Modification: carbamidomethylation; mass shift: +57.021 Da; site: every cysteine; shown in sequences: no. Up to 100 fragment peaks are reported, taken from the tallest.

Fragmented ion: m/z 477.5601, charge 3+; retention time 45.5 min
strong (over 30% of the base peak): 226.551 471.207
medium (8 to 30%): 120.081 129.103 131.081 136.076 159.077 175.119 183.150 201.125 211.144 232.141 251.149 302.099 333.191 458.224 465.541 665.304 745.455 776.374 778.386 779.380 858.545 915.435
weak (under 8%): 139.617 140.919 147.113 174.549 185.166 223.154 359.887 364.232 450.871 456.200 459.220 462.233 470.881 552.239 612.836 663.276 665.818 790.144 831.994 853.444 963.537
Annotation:
y1: 175.119
y2: 232.141
y3: 333.191
y5: 665.304
y6: 778.386
y7: 915.435
y7²⁺: 458.224
b2: 159.077
a2: 131.081
int. GED: 302.099
int. IHI: 364.232
Top candidate: TGEDIHINW(diox)TGR (85%)
Formula: C60H91N19O22; Theoretical neutral mass: 1429.6586 Da; Precursor error: -0.1 ppm; Matched intensity: 28%; Bonds covered: 7 of 11; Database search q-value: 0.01; Measured neutral mass: 1429.658 Da

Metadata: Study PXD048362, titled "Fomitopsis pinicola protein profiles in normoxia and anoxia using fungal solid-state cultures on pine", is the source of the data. Sample organism: Fomitopsis pinicola. Proteins were cut into peptides with trypsin. The spectra were recorded on Orbitrap Exploris 480.